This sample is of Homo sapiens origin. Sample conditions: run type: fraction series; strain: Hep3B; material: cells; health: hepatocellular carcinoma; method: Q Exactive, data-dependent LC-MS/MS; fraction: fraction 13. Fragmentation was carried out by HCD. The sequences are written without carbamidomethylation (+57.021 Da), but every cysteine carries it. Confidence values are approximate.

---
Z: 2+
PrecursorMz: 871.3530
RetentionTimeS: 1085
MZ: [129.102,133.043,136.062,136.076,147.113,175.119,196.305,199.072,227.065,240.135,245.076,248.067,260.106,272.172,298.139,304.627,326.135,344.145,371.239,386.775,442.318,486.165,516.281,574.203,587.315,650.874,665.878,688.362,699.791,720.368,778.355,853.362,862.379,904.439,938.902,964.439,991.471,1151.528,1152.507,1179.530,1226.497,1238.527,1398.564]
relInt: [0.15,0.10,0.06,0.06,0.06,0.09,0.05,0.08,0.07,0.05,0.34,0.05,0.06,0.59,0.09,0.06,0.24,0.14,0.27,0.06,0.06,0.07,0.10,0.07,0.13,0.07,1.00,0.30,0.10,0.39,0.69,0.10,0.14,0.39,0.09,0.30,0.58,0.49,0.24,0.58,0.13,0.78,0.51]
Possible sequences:
* EDVCSCSTDTSEVPR (firm)
Precursor error: -0.9 ppm
Explained intensity: 48%
Source protein: Nuclear pore complex protein Nup153 (NUP153, P49790)
Observed mass: 1740.691 Da
Residues the ladder does not order: E1-D2, S5-C6, T8-D9, S11-E12
Fragment ions: 175.12 is y1 | 272.17 is y2 | 371.24 is y3 | 587.32 is y5 | 688.36 is y6 | 904.44 is y8 | 991.47 is y9 | 1238.53 is y11 | 1398.56 is y12 | 699.79 is y12^2+ | 245.08 is b2 | 344.15 is b3 | 227.07 is b2-18 | 326.14 is b3-18 | 486.17 is b4-18 | 260.11 is VC internal | 133.04 is C(cam) immonium